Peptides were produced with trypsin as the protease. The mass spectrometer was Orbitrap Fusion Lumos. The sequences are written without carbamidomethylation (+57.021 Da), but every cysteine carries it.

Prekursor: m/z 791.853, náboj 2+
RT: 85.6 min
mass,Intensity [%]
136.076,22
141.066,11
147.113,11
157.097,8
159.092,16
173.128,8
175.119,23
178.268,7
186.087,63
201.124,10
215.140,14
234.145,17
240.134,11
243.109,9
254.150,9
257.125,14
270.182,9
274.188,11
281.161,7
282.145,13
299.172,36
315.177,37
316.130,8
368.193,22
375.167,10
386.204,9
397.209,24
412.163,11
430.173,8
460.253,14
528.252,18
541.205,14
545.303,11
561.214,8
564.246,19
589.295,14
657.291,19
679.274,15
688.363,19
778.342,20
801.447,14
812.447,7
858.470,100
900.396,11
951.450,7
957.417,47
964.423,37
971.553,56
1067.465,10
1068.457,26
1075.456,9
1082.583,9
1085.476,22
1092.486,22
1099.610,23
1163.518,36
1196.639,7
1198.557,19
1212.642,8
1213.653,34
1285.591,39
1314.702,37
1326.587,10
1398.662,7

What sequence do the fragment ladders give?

From precursor m/z 791.853 and charge 2+, the neutral mass comes to 1581.691 Da.

y series, reading in from the C-terminus, initial value water plus a proton (19.018):
y1 175.119: +156.101 = R
y ion 564.246: +389.127 = residues not identified by this step
y ion 679.274: +115.028 = D
y ion 778.342: +99.068 = V
y ion 964.423: +186.081 = W
y ion 1092.486: +128.063 = Q
y ion 1163.518: +71.032 = A
y ion 1326.587: +163.069 = Y
Final y -> MH+: 256.11 = a mass that would fit Q + Q

b ions, from the N-terminus, starting at a proton (1.007):
b2 186.087: +185.080 = a gap (could be A + N, or G + Q, in either order)
b3 257.125: +71.038 = A

Partial sequence: [gap 185.080]AYAQWVD[gap 389.127]R.

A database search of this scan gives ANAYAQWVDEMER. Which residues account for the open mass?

- AN: calculated 185.080, observed 185.080
- EME: calculated 389.126, observed 389.127
The whole peptide comes to 1581.688 Da, against 1581.691 measured.

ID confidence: confident
Peak annotations: 175.12 y1; 564.25 y4; 679.27 y5; 778.34 y6; 964.42 y7; 1092.49 y8; 1163.52 y9; 1326.59 y10; 186.09 b2; 257.13 b3; 1075.46 y8-17; 136.08 Y immonium; 159.09 W immonium
Another precursor seems to contribute: NALSLQGGWEMYSK, 2+, precursor 792.38. Ions: 147.11 y1; 234.15 y2; 299.17 b3; 386.20 b4; 397.21 y3; 528.25 y4; 657.29 y5; 900.40 y7; 957.42 y8; 1085.48 y9; 1198.56 y10; 1285.59 y11